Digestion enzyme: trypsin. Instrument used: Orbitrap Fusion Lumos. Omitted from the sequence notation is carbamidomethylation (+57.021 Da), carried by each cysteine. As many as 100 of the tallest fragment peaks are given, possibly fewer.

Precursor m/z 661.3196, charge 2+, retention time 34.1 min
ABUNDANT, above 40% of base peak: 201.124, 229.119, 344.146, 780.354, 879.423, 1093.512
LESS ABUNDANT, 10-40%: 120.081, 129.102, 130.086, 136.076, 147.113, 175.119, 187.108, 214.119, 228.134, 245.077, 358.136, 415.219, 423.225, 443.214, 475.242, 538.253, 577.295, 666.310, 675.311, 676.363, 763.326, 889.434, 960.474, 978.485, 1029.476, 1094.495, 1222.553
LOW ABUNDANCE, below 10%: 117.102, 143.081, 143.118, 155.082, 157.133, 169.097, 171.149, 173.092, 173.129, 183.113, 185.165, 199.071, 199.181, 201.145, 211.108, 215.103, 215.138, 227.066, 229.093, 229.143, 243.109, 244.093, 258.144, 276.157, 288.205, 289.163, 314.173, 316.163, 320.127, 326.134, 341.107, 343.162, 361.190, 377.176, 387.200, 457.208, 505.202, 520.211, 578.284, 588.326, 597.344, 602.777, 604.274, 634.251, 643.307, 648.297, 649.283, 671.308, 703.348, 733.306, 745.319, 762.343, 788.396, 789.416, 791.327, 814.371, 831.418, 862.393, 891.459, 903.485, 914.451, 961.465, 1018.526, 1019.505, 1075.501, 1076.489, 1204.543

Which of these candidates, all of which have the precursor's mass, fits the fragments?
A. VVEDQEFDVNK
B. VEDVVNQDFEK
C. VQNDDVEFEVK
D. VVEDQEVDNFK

B fits best. b and y ions that find a matching peak: 5 for A, 13 for B, 6 for C and 4 for D.

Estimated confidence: 99%
Ion assignments:
1093.512  y9
201.124  a2
344.146  b3
879.423  y7
780.354  y6
229.119  b2
129.102  y1-H2O
978.485  y8
147.113  y1
538.253  y4
1222.553  y10
187.108  internal DV-CO
423.225  y3
120.081  Imm-F
245.077  internal ED
443.214  b4
666.310  y5
415.219  a4
130.086  y1-NH3
358.136  internal NQD
763.326  y6-NH3
214.119  internal VN
960.474  y8-H2O
244.093  internal QD
1076.489  y9-NH3
1204.543  y10-H2O
243.109  internal NQ
649.283  y5-NH3
961.465  y8-NH3
215.103  internal DV
227.066  internal ED-H2O
602.777  y10-H2O^2+
276.157  y2
258.144  y2-H2O
648.297  y5-H2O
211.108  b2-H2O
457.208  internal VNQD
326.134  b3-H2O
862.393  y7-NH3
505.202  internal NQDF
1075.501  y9-H2O
762.343  y6-H2O
314.173  internal DVV